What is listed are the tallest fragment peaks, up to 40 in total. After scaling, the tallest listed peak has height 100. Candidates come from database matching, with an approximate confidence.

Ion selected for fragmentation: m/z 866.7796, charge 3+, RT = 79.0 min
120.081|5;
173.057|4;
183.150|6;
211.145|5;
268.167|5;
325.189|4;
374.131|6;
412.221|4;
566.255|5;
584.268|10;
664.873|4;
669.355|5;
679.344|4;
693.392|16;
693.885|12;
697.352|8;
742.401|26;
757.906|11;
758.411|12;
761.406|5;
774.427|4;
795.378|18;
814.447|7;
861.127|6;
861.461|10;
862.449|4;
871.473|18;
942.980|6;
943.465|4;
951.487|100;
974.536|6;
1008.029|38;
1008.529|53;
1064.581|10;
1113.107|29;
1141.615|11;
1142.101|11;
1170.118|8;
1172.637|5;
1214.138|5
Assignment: GDSGGPLIC(+57.02)NIEGRPTLSGIVSWGR
How sure: confident
Elemental formula: C111H180N34O36S
Precursor error: +5.7 ppm
Backbone bonds with an ion: 16 of 24
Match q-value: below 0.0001
Ions assigned: 173.057 b2 | 183.150 internal-PL-28 | 211.145 internal-PL | 268.167 internal-GPL | 325.189 internal-GGPL | 374.131 b5 | 566.255 b7-18 | 584.268 b7 | 664.873 y12^2 | 669.355 a8 | 679.344 b8-18 | 693.392 y13^2 | 697.352 b8 | 757.906 y14^2 | 758.411 y14^2 13C | 774.427 y7 | 814.447 y15^2 | 861.461 y8 | 862.449 y16-18^2 | 871.473 y16^2 | 942.980 y17-17^2 | 951.487 y17^2 | 974.536 y9 | 1008.029 y18^2 | 1008.529 y18^2 13C | 1064.581 y19^2 | 1113.107 y20^2 | 1141.615 y21^2 | 1170.118 y22^2 | 1172.637 y11

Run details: Derived from Mus musculus. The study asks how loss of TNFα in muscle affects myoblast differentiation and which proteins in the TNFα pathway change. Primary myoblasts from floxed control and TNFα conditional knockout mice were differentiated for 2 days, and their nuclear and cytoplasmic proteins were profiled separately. The enzyme used for digestion was trypsin. Instrument and fragmentation method: Orbitrap Exploris 480, HCD.